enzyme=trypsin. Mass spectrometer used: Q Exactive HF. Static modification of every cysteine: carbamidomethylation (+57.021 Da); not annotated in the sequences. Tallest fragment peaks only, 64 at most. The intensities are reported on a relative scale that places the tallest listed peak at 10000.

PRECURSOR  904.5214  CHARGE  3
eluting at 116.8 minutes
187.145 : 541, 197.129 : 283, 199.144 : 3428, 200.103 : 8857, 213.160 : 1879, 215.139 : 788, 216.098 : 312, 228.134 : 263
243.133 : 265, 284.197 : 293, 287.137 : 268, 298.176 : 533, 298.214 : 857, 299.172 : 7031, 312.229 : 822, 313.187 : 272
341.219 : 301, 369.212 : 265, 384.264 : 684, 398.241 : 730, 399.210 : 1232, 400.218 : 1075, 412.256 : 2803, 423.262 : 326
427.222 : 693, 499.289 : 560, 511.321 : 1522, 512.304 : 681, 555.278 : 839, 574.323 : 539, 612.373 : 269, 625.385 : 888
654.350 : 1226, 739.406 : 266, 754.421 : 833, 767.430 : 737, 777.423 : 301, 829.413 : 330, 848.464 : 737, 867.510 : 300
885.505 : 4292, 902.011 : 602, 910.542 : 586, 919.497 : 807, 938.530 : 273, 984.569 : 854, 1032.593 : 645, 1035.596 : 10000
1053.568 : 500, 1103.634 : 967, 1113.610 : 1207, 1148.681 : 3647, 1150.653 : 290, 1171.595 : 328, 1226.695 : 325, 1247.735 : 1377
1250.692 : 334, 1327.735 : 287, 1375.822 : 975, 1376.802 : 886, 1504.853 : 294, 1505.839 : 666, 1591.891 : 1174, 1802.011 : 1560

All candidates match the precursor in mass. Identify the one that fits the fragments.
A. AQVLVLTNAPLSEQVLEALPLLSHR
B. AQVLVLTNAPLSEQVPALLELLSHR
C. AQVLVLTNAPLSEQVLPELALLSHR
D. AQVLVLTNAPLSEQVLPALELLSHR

Answer: D (AQVLVLTNAPLSEQVLPALELLSHR). Ion matches (b and y): 16 for A, 17 for B, 17 for C and 19 for D.

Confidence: 0.99
Peak identities: y3 = 399.210, y5 = 625.385, y5++ = 313.187, y6 = 754.421, y7 = 867.510, y8 = 938.530, y9 = 1035.596, y10 = 1148.681, y11 = 1247.735, y12 = 1375.822, y13 = 1504.853, y14 = 1591.891, y16 = 1802.011, y21++ = 1150.653, b2 = 200.103, b3 = 299.172, b4 = 412.256, b5 = 511.321, b9 = 910.542, b11-NH3 = 1103.634, a4 = 384.264, internal LT-CO = 187.145, internal LT-H2O = 197.129, internal VL = 213.160, internal LT = 215.139, internal TN = 216.098, internal QV = 228.134, internal LE = 243.133, internal TNA = 287.137, internal PLS = 298.176, internal VLV = 312.229, internal QVL = 341.219, internal APLS = 369.212, internal LTNA = 400.218, internal PLSE = 427.222, internal PLSEQ = 555.278, internal PLSEQV = 654.350
Likely interfering peptide: GGDDTLFALAAGAVQFGAK [z=2] - y8 = 777.423, y9 = 848.464, y10 = 919.497, y13 = 1250.692